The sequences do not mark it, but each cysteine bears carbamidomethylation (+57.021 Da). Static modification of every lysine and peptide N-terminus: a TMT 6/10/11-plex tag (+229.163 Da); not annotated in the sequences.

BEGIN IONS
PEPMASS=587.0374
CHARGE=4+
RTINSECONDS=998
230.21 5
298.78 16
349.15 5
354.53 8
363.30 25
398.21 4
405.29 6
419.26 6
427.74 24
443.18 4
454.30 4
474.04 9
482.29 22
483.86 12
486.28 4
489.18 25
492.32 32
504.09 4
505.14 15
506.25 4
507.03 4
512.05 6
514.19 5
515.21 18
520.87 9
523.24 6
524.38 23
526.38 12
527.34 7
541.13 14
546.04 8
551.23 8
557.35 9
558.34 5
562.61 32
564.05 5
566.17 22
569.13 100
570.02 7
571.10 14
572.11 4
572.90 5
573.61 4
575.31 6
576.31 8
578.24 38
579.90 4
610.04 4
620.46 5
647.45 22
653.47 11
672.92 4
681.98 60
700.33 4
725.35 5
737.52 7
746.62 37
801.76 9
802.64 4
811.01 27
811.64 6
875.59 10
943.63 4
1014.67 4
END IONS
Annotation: y2 505.14, y3 620.46, y6^2 474.04, y7^2 524.38, y9^2 653.47, y10^2 681.98, y11^2 746.62, y12^2 811.01, y12^3 541.13, y13^2 875.59, b2 482.29, b3^2 298.78, b4 725.35, b4^2 363.30, b5^2 427.74, b6^2 492.32, b7^2 520.87, b10^2 700.33, a2 454.30, b3-H2O or y13-H2O^3 578.24, y2 13C 506.25
Peptide matches:
#1 DHNEEEGEETGLRDEK (very strong)
Modifications: only the fixed ones | Calculated mass: 2344.1185 Da | Precursor error: +0.9 ppm | Explained intensity: 47% | Bond coverage: 10 of 15

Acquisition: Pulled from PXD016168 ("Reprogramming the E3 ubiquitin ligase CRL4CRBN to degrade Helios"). The sample originates from Homo sapiens. Experimental condition: run type: fraction series; strain: Jurkat; material: cells; health: T-cell acute lymphoblastic leukemia cell line; time: 4 hours; tmt channels: vehicle (DMSO) x3, ALV1 1 µM, ALV2 1 µM; fraction: 13. Digestion enzyme: trypsin. Measured on Orbitrap Fusion Lumos (CID). MS2 resolution: low (0.5 m/z tolerance).